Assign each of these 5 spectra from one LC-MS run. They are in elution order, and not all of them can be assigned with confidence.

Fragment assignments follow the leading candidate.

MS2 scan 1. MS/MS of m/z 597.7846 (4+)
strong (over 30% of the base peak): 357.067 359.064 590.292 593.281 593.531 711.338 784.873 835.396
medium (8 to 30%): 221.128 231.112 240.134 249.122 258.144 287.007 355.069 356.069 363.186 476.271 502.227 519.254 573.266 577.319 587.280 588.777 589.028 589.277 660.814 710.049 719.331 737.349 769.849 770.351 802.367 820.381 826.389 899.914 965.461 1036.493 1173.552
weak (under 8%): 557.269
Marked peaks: internal-TF-CO (221.128); internal-TF-H2O (231.112); b2-H2O (240.134); internal-TF (249.122); b2 (258.144); y3 (363.186); y4 (476.271); b4-NH3 (502.227); b4 (519.254); y14^3 (557.269); b5-NH3 (573.266); y5 (577.319); y10^2 (587.280); b5 (590.292); parent-H2O^4 (593.281); parent-NH3^4 (593.531); y11^2 (660.814); y12^2 (711.338); b6 (719.331); y6 (737.349); b13^2 (769.849); b13^2 13C (770.351); y13^2 (784.873); b7-H2O (802.367); b7 (820.381); b14^2 (826.389); y14^2 (835.396); y15^2 (899.914); y8 (965.461); y9 (1036.493); y10 (1173.552)
Candidate peptides:
#1 KEFNAETFTFHADIC(cam)TLSEK [near certain]

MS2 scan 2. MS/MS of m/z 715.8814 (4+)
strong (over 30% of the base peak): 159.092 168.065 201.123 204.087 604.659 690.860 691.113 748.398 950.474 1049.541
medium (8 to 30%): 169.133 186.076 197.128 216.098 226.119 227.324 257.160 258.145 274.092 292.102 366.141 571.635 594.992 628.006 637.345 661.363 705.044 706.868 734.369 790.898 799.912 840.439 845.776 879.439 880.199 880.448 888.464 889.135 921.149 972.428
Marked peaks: imm(W) (159.092); a2 (169.133); b2 (197.128); y2-H2O (257.160); y2-NH3 (258.145); b17^3 (637.345); y5 (661.363); y24^4 (690.860); y24^4 13C (691.113); y6 (748.398); b15-H2O^2 (840.439); y22^3 (845.776); y7 (879.439); y7 13C (880.448); y23^3 (888.464); y8 (950.474); y9 (1049.541)
Candidate peptides:
#1 VPQTDMTFRHVGSKLIVAMSSWLQK picked at isotope +1 [very likely]

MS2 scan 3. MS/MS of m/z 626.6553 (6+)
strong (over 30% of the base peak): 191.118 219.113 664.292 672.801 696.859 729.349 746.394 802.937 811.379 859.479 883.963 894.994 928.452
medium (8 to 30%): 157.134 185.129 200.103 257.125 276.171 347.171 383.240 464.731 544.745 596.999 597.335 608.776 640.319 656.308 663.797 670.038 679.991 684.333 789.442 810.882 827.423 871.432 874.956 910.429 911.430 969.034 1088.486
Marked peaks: internal-AL-CO (157.134); internal-AL (185.129); internal-AF-CO (191.118); internal-AQ (200.103); internal-AF (219.113); internal-QQ (257.125); b2 (276.171); internal-FAQ (347.171); y3 (383.240); y7^2 (464.731); y8^2 (544.745); b16^3 (596.999); b16^3 13C (597.335); y9^2 (608.776); b11^2 (640.319); y15^3 (656.308); y10-H2O^2 (663.797); y10-NH3^2 (664.292); y10^2 (672.801); y16^3 (679.991); y5 (684.333); b12^2 (696.859); y11^2 (729.349); b13^2 (746.394); b14^2 (802.937); y12^2 (810.882); y12^2 13C (811.379); b15^2 (859.479); b16^2 (894.994); y14^2 (910.429); y7-NH3 (911.430); y7 (928.452); y8 (1088.486)
Candidate peptides:
#1 FKDLGEENFKALVLIAFAQYLQQC(cam)PFE(cam)DHVK [toss-up]
#2 FKDLGEENFKALVLIAFAQYLQQC(cam)PFED(cam)HVK [long shot]
#3 FKDLGEENFKALVLIAFAQYLQQC(cam)PFEDH(cam)VK [long shot]
The peaks do not settle the modification site.

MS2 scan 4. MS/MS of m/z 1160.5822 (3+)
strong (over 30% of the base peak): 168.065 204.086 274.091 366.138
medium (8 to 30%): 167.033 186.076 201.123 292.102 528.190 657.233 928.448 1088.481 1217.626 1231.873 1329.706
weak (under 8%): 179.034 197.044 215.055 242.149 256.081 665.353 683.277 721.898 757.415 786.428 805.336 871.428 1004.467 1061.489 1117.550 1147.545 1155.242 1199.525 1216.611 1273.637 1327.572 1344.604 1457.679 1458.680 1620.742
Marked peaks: a2 (201.123); b12^2 (665.353); b13^2 (721.898); b14^2 (757.415); b7 (805.336); y7 (928.448); b9 (1004.467); y8 (1088.481); b10 (1117.550); b11 (1216.611); y10-NH3 (1327.572); b12 (1329.706); y10 (1344.604); y11 (1457.679); y11 13C (1458.680); y12 (1620.742)
Candidate peptides:
#1 DLGEENFKALVLIAFAQYLQQC(cam)PFEDH(cam)VK [long shot]
#2 DLGEENFKALVLIAFAQYLQQC(cam)PFE(cam)DHVK [long shot]
The peaks do not settle the modification site.

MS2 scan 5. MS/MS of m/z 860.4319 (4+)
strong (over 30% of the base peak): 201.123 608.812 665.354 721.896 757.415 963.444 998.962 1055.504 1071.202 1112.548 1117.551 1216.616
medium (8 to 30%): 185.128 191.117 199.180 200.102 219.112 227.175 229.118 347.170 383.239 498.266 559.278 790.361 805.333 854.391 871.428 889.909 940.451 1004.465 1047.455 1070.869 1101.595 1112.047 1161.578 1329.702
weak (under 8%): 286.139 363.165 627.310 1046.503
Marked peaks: internal-AL (185.128); internal-AF-CO (191.117); internal-LI-CO (199.180); internal-AQ (200.102); a2 (201.123); internal-AF (219.112); internal-LI (227.175); b2 (229.118); b3 (286.139); internal-FAQ (347.170); internal-AQY (363.165); y3 (383.239); y4 (498.266); b10^2 (559.278); b11^2 (608.812); y5 (627.310); b12^2 (665.354); b13^2 (721.896); b14^2 (757.415); y12^2 (790.361); b7 (805.333); y13^2 (854.391); y14^2 (889.909); y15^2 (963.444); y16^2 (998.962); b9 (1004.465); y17-H2O^2 (1046.503); y8 (1047.455); y17^2 (1055.504); y27^3 (1070.869); y27^3 13C (1071.202); y18^2 (1112.047); y18^2 13C (1112.548); b10 (1117.551); y19^2 (1161.578); b11 (1216.616); b12 (1329.702)
Candidate peptides:
#1 DLGEENFKALVLIAFAQYLQQC(cam)P(ox)FEDHVK [toss-up]

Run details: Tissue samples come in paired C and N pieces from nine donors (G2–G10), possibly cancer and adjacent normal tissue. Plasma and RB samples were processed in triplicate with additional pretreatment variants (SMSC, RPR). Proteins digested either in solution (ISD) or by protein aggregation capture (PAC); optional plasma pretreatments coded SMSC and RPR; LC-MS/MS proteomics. Sample conditions: material: plasma. For digestion, trypsin was used. How were the ions fragmented? By HCD.